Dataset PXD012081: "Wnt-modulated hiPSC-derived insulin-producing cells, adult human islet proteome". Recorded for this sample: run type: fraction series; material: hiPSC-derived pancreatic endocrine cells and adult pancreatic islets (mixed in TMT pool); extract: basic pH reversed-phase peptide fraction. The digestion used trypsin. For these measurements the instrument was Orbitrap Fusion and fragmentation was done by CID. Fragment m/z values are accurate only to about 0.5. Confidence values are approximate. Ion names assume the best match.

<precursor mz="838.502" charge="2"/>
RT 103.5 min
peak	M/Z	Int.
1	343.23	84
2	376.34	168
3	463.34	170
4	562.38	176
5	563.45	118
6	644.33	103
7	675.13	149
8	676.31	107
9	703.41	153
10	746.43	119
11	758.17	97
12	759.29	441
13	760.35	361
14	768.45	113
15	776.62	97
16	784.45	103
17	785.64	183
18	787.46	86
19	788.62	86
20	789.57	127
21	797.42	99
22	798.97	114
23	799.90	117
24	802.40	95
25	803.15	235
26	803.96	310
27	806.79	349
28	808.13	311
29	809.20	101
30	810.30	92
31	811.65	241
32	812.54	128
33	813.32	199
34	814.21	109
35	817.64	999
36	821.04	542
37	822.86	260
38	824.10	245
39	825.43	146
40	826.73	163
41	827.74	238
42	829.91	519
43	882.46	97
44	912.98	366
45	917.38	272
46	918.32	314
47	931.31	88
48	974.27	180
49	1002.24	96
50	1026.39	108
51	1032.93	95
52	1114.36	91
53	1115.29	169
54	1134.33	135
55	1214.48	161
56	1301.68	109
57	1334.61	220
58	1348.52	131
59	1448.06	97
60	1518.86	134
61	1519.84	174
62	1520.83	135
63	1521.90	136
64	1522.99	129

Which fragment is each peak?
376.34 = y1 +K(+229.16), 463.34 = y2 +S, 562.38 = y3 +V, 917.38 = y6 +NQI, 343.23 = b1 +(+229.16)-L, 644.33 = b4 +SLT, 759.29 = b5 +D, 829.91 = parent-H2O²⁺

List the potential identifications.
(+229.16)-LSLTDNQIVSK(+229.16)
Est. probability: 99%
Competing matches: n/a

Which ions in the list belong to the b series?
b1, b4 and b5.

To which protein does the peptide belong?
Lysine-specific demethylase 3A (KDM3A, Q9Y4C1), residues 158 to 168.

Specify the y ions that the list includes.
y1, y2, y3 and y6.